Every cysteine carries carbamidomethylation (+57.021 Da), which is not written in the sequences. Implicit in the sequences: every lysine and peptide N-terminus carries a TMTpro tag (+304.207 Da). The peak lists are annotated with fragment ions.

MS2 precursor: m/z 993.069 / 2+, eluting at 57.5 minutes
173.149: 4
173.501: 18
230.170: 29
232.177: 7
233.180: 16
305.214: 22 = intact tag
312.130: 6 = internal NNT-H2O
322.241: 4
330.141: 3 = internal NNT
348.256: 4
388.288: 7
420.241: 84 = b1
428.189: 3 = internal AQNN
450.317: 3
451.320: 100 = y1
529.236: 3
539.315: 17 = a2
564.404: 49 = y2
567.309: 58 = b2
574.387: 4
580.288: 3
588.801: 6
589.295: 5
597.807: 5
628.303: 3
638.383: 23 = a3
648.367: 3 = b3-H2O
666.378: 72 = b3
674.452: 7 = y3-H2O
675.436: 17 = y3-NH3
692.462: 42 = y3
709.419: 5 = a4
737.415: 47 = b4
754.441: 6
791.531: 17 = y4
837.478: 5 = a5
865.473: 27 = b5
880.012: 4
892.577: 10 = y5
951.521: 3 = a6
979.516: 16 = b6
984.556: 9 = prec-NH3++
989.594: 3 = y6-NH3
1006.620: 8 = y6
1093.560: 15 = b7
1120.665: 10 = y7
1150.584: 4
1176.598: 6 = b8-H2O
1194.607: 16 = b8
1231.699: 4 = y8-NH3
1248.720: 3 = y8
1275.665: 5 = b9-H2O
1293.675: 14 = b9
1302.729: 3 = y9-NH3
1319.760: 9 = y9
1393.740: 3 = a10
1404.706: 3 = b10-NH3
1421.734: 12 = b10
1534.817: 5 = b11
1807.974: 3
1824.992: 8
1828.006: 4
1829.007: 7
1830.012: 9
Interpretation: DFVAQNNTVQIK
Estimated probability: 99%
Other contenders: none in contention
Mods: only the fixed ones
Molecular formula: C76[13C]14H147N19[15N]4O26
Calculated mass: 1984.1239 Da
Explained intensity: 82%
Bonds covered: 11 of 11
Protein: Protein VAC14 homolog (Vac14, Q80W92)
Protein's organism: Rattus norvegicus
Observed mass: 1984.123 Da
Order not fixed by the main ion series: none

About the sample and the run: Source species: Rattus norvegicus. The sample: material: whole brain. Protease for the digest: trypsin. Fragmentation: HCD; instrument: Orbitrap Fusion.